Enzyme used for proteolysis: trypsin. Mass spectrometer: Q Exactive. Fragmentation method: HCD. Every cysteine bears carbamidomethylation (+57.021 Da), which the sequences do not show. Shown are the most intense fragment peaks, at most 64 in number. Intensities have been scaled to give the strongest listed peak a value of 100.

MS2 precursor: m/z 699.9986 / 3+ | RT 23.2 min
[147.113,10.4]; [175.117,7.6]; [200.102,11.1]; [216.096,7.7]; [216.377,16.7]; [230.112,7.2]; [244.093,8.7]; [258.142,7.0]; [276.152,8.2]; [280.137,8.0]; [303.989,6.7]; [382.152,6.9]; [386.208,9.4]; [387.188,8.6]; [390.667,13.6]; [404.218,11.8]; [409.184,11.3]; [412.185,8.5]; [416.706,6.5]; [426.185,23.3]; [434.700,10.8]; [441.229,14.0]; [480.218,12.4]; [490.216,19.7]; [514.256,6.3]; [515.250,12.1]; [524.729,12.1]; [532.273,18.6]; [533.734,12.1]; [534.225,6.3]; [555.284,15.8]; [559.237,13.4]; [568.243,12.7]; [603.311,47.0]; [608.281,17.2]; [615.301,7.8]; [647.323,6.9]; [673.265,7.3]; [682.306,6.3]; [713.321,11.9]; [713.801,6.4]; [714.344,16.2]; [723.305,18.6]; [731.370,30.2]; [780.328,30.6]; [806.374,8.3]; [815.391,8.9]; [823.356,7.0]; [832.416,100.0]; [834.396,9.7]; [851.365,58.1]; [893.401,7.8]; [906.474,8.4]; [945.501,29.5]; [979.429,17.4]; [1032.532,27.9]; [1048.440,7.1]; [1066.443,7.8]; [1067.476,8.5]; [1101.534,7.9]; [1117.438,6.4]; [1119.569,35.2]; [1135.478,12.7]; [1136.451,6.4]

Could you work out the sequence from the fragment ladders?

The 3+ precursor ion, m/z 699.9986, has neutral mass 2096.974 Da.

y series, read from the C-terminus, beginning at water plus a proton (19.018):
y1 147.113: +128.095 = K
y2 276.152: +129.039 = E
y3 404.218: +128.066 = Q
y4 532.273: +128.055 = Q
y5 603.311: +71.038 = A
y6 731.370: +128.059 = Q
y7 832.416: +101.046 = T
y8 945.501: +113.085 = L/I
y9 1032.532: +87.031 = S
y10 1119.569: +87.037 = S
Last y -> MH+ (whole peptide): 978.41 = a gap that this step does not resolve

Reading the b ions from the N-terminus, with a proton (1.007) as the start:
b? 280.137: +279.130 = a gap that this step does not resolve
b? 409.184: +129.047 = E
b? 480.218: +71.034 = A
b? 608.281: +128.063 = Q
b? 723.305: +115.024 = D
b? 780.328: +57.023 = G
b? 851.365: +71.037 = A
b? 979.429: +128.064 = Q
b? 1066.443: +87.014 = S

These singly charged ions give only part of the sequence: [279.130]EAQDGAQSSLTQAQQEK. Leu and Ile weigh the same, so both are written L.

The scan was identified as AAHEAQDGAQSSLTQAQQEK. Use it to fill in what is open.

The gap of 279.130 is AAH, calculated 279.133.
Peptide mass: 2096.972 Da (calculated).

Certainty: 0.99
Identified fragments: 147.113 (y1), 200.102 (int. AQ), 230.112 (int. TQ), 244.093 (int. QD), 258.142 (y2-H2O), 276.152 (y2), 280.137 (b3), 382.152 (b8-NH3(2+)), 386.208 (y3-H2O), 387.188 (y3-NH3), 390.667 (b8(2+)), 404.218 (y3), 409.184 (b4), 416.706 (y7(2+)), 426.185 (b9(2+)), 480.218 (b5), 490.216 (b10(2+)), 514.256 (y4-H2O), 515.250 (y4-NH3), 524.729 (b11-H2O(2+)), 532.273 (y4), 533.734 (b11(2+)), 568.243 (b12-H2O(2+)), 603.311 (y5), 608.281 (b6), 615.301 (y11-H2O(2+)), 714.344 (y6-NH3), 723.305 (b7), 731.370 (y6), 780.328 (b8), 815.391 (y7-NH3), 832.416 (y7), 851.365 (b9), 945.501 (y8), 979.429 (b10), 1032.532 (y9), 1048.440 (b11-H2O), 1066.443 (b11), 1119.569 (y10), 1135.478 (b12-H2O), 1136.451 (b12-NH3)